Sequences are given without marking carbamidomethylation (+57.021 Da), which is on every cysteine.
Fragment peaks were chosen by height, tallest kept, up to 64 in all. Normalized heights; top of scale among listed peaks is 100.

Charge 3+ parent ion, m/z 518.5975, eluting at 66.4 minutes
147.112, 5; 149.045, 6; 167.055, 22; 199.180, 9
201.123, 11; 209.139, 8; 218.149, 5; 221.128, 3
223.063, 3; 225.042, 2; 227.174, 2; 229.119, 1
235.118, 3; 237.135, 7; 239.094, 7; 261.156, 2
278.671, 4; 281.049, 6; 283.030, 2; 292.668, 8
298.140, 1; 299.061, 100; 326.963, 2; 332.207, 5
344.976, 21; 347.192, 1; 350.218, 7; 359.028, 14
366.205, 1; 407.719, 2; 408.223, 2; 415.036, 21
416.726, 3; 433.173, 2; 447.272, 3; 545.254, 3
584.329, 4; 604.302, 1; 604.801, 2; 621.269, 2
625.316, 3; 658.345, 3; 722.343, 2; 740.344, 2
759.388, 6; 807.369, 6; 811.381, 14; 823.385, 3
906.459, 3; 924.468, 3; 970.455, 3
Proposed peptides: {"HVIPHFTIM(+15.99)DEAK": "99%"}
Modified residues: oxidation on M9 | Formula: C70H108N18O20S | Calculated monoisotopic mass: 1552.7708 Da | Mass error: -0.1 ppm | Backbone bonds with an ion: 9 of 12 | Precursor neutral mass: 1552.771 Da | Stretches of unproven order: H1-V2, I8-D10
Identified fragments:
201.123: y2-NH3
292.668: b5++
209.139: a2
237.135: b2
350.218: b3
759.388: y7-CH4SO
332.207: b3-H2O
147.112: y1
218.149: y2
584.329: b5
545.254: y9-H2O++
906.459: y8-CH4SO
823.385: y7
416.726: b7++
658.345: y6-CH4SO
447.272: b4
970.455: y8
722.343: y6
407.719: b7-H2O++
366.205: b6++
347.192: y3
604.302: b10++
Apparently also in the isolation window: IIADTYVDK, 2+, precursor 519.28. Ions: b2 227.174, y5 625.316, y6 740.344, y7 811.381, y8 924.468

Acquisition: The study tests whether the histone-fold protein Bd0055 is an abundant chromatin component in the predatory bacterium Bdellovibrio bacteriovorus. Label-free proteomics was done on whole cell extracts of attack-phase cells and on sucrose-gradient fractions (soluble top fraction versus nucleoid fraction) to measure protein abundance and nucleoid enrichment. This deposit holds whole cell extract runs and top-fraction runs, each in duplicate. Whole cell extracts or sucrose-gradient fractions digested with LysC/trypsin (iST PreOmics kit); nano-LC C18 with DMSO/formic acid gradients; data-dependent positive mode on Q Exactive (HCD) or LTQ Orbitrap Velos (CID); MaxQuant label-free quantification. Conditions of this sample: organism: Bdellovibrio bacteriovorus; material: cells; extract: whole cell extract; method: Q Exactive, HCD, 120 min gradient. The proteins were cleaved with trypsin. The experiment used HCD for fragmentation.